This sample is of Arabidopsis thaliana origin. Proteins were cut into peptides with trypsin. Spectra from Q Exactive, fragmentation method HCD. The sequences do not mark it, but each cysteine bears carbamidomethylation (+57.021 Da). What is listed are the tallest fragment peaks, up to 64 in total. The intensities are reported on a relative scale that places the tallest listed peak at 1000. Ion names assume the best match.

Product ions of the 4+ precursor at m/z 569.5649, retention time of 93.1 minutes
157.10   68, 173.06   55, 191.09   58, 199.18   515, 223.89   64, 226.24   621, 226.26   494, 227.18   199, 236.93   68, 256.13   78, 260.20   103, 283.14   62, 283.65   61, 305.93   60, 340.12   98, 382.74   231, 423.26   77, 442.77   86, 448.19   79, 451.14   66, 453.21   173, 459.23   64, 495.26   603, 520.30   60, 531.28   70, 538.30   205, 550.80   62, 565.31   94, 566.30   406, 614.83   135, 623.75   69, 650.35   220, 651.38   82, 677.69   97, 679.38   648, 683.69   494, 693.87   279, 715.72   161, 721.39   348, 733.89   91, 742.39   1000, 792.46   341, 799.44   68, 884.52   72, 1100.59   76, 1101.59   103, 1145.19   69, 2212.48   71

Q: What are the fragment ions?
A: y14²⁺ (742.39), b6 (679.38), y14³⁺ (495.26), a2 (199.18), y19³⁺ (683.69), b5 (566.30), y20³⁺ (721.39), b7 (792.46), y13²⁺ (693.87), y12²⁺ (650.35), a5 (538.30), b2 (227.18), int LDSH (453.21), y11²⁺ (614.83), y2 (260.20), int DSH (340.12), parent-NH3⁴⁺ (565.31), y7²⁺ (442.77), int PSA (256.13), y3 (423.26), y7 (884.52), y9²⁺ (550.80), b5²⁺ (283.65)

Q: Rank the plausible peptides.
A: LLDSHLIPSAGASESKVFYLK, firm

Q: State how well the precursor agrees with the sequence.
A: Theoretical m/z 569.5638; mass error +2.0 ppm.

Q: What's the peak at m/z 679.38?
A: For m/z 679.38, the assignment is b6: the first 6 residues (LLDSHL), charge 1+.